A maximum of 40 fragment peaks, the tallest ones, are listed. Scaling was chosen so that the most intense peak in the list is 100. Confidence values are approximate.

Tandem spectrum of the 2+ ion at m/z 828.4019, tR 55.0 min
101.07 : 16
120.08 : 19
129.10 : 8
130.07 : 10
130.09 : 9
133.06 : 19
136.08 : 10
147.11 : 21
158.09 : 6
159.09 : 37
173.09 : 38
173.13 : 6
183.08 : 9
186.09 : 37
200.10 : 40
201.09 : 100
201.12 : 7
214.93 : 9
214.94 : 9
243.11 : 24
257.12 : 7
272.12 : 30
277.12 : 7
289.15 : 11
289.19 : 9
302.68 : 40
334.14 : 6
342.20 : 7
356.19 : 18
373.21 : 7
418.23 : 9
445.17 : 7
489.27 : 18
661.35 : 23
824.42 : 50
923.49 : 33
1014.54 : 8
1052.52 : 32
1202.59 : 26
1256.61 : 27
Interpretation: AEAQGFEVFSTAEAAK (near certain)
PTMs: none
Calculated monoisotopic mass: 1654.7839 Da
Bonds covered: 10 of 15
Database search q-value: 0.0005
Measured neutral mass: 1654.789 Da
Order taken from the database: A1-E2, G5-F6, F9-T11
Identified fragments: 147.11 [y1], 289.19 [y3], 418.23 [y4], 489.27 [y5], 824.42 [y8], 923.49 [y9], 1052.52 [y10], 1256.61 [y12], 201.09 [b2], 272.12 [b3], 129.10 [y1-H2O], 130.09 [y1-NH3], 201.12 [y2-NH3], 183.08 [b2-H2O], 173.09 [a2], 158.09 [int(QG-CO)], 186.09 [int(QG)], 200.10 [int(AQ)], 257.12 [int(AQG)], 277.12 [int(FE)], 334.14 [int(GFE)], 101.07 [imm(Q)], 120.08 [imm(F)]

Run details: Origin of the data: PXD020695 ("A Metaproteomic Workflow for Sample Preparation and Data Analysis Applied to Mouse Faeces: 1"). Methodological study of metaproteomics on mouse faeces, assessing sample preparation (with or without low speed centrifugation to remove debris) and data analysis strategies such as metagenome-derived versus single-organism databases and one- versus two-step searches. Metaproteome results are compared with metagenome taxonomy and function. Recorded for this sample: organism: mouse gut metagenome; material: faeces. Peptides were generated by digestion with trypsin. Note that the data were acquired on Q Exactive HF with HCD fragmentation.